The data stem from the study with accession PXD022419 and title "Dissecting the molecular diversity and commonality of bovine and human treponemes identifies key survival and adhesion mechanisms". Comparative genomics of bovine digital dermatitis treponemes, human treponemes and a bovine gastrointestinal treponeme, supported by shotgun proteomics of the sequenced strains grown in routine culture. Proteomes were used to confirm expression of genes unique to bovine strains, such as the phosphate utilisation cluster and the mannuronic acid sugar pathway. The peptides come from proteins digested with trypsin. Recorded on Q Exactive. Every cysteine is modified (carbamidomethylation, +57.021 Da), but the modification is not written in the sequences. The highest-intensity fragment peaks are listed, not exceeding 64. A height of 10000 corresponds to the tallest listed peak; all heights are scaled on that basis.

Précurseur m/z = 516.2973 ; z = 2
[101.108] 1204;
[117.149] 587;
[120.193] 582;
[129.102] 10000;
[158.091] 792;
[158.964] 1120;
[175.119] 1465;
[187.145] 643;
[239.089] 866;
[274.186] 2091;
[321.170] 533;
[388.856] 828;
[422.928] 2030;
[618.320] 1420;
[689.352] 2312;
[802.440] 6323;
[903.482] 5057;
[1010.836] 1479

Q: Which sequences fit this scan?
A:
- KTLASQEVR, 99%

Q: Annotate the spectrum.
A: 175.119: y1; 274.186: y2; 618.320: y5; 689.352: y6; 802.440: y7; 903.482: y8; 158.091: y1-NH3; 101.108: a1

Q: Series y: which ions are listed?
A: y1, y2, y5, y6, y7 and y8.

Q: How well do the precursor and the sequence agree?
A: The calculated m/z equals 516.2958; accordingly, the error equals +2.8 ppm.

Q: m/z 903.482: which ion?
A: m/z 903.482 is assigned as y8, that is, the last 8 residues (TLASQEVR), charge 1+.

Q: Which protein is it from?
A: Outer membrane protein assembly factor BamA (yaeT, A0A0B7GPX9, Treponema phagedenis), residues 204 to 212; the same sequence is also encoded elsewhere (other genes: 1).